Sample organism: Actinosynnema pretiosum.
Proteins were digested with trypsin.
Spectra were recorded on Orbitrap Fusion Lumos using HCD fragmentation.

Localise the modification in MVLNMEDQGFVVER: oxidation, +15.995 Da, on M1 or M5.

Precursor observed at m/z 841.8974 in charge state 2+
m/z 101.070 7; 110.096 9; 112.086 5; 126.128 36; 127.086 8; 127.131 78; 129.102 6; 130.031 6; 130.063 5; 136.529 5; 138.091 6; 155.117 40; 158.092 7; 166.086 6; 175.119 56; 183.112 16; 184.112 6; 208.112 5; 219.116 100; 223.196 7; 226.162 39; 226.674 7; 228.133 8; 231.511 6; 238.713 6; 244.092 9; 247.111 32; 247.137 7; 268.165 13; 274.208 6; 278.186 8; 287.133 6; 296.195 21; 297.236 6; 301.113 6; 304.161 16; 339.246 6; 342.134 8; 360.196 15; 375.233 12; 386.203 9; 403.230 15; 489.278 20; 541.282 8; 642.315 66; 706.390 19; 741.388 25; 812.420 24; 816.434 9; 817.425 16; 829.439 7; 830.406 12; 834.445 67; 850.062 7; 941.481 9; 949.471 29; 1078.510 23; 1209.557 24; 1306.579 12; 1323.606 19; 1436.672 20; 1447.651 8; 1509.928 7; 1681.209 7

Placement on M1 fits b2 at 247.111, y10 at 1209.557 and y12 at 1436.672; placement on M5 does not. M1 is the modified position, so the peptide reads M[Oxidation]VLNMEDQGFVVER.

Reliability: firm, 99%
Fragment matches: 219.116 a2, 834.445 y7, 175.119 y1, 247.111 b2, 949.471 y8, 1209.557 y10, 1078.510 y9, 296.195 b3-CH4SO, 1436.672 y12, 1323.606 y11, 706.390 y6, 304.161 y2, 817.425 y7-NH3, 183.112 b2-CH4SO, 360.196 b3, 403.230 y3, 1306.579 y11-NH3, 816.434 y7-H2O, 244.092 DQ internal, 386.203 y3-NH3, 541.282 b5-CH4SO, 228.133 LN internal, 101.070 imm Q, 158.092 y1-NH3, 301.113 DQG internal, 287.133 y2-NH3, 112.086 imm R-NH3